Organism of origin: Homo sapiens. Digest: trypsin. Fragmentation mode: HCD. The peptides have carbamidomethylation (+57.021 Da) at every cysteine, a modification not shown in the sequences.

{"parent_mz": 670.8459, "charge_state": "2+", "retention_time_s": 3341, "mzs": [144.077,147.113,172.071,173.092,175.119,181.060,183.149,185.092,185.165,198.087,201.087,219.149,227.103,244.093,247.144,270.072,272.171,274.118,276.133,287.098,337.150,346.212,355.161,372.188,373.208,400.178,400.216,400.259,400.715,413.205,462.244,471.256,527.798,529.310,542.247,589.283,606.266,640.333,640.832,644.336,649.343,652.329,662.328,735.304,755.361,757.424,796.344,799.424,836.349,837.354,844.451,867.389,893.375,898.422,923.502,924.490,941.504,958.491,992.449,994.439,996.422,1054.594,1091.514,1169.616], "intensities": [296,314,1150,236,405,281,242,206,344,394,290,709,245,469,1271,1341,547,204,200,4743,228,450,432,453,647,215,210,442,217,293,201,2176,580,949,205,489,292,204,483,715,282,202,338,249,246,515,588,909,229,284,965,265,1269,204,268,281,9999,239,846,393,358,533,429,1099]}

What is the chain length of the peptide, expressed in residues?
Its length is 11 residues.

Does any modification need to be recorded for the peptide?
Reportable modification: yes; carbamylation on the N-terminus.

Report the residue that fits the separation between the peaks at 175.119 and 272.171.
With a residue mass of 97.053, proline (P) matches the gap of 97.052.

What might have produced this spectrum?
[+43.0058]-QDLPSLDEKPR
Match confidence: firm, 99%
Runners-up: none

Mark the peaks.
{"a_1": 144.077, "b_1": 172.071, "y_1": 175.119, "internal PS": 185.092, "b_2-NH3": 270.072, "y_2": 272.171, "b_2": 287.098, "a_3": 372.188, "b_3": 400.178, "internal DLPS": 413.205, "y_8^2+": 471.256, "y_9^2+": 527.798, "y_4": 529.310, "internal PSLDE": 542.247, "y_5": 644.336, "precursor-NH3^2+": 662.328, "y_6": 757.424, "y_7": 844.451, "y_8-H2O": 923.502, "y_8": 941.504, "y_9": 1054.594, "y_10": 1169.616}

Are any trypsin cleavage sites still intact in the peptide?
No missed sites.

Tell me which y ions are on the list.
y1, y2, y4, y5, y6, y7, y8, y9 and y10.